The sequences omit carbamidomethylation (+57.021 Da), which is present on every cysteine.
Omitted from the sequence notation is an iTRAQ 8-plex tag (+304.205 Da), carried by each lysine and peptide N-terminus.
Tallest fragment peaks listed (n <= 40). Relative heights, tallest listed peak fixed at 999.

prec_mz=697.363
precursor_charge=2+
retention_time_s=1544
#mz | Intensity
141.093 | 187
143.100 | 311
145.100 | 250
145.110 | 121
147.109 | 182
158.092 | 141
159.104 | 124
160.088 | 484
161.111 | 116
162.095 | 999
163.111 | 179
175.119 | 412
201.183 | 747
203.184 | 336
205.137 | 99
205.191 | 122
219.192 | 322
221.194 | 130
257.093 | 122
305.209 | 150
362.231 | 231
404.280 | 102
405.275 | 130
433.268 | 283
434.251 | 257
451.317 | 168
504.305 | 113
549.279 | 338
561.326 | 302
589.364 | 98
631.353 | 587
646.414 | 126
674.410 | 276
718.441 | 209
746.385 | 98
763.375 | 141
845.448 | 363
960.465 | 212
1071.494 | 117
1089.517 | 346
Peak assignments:
y1 175.12
y6 631.35
y7 746.39
y8 845.45
y9 960.47
b1 434.25
b2 549.28
b4 763.38
y1-NH3 158.09
cleaved tag 305.21
Likeliest peptide: Q(deam)DVDNASLAR
Confidence: very strong
Theoretical neutral mass: 1392.7152 Da
Intensity explained: 27%
Cleavages seen: 5 of 9
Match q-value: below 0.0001
Protein match: Vimentin (VIM, P08670)
Protein positions: 208-217
Precursor neutral mass: 1392.711 Da
Residues the ladder does not order: N5-A9

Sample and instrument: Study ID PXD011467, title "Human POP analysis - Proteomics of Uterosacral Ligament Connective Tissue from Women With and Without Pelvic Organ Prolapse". The sample was prepared from Homo sapiens. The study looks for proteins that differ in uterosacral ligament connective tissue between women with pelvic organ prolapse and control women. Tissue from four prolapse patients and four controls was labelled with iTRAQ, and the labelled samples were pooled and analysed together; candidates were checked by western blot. Experimental condition: material: uterosacral ligament connective tissue. Enzymatic digestion was performed using trypsin. Spectrometer: Q Exactive.